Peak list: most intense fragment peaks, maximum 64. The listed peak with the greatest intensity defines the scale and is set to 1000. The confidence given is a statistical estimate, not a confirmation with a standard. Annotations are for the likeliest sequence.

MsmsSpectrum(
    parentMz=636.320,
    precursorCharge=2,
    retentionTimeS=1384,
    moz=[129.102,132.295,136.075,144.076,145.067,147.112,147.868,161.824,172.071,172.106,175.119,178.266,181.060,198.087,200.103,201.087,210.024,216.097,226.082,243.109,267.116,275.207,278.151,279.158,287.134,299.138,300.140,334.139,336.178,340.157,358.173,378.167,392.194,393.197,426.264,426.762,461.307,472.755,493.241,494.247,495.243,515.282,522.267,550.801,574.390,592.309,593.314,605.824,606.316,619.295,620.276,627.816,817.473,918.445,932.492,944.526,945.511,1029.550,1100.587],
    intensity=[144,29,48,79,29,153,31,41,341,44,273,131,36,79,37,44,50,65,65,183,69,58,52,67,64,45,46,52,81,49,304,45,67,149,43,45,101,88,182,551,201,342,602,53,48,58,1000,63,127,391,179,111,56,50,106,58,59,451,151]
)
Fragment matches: 147.11 [y1 +K]; 932.49 [y7]; 1029.55 [y8 +P]; 1100.59 [y9 +A]; 172.07 [b2 +GN]; 243.11 [b3 +A]; 340.16 [b4 +P]; 129.10 [y1-18]; 515.28 [y4-18]; 226.08 [b3-17]; 144.08 [a2]; 627.82 [precursor-17^2]
Rank 1: GNAPNERKEEK
Probability: 90%
Elemental formula: C51H86N18O20 | Matched intensity: 27% | Cleavages seen: 4 of 10 | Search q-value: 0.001 | Source protein: snRNA-activating protein complex subunit 1 (Snapc1, Q8K0S9) | Location: 345-355 | Species: Mus musculus

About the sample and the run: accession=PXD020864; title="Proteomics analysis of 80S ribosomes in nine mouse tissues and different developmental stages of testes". The biological material was derived from Mus musculus. Conditions of this sample: material: testis; time: adult; extract: 80S ribosome (monosome) proteins. Cleavage enzyme: trypsin. Acquisition: HCD on Orbitrap Fusion Lumos.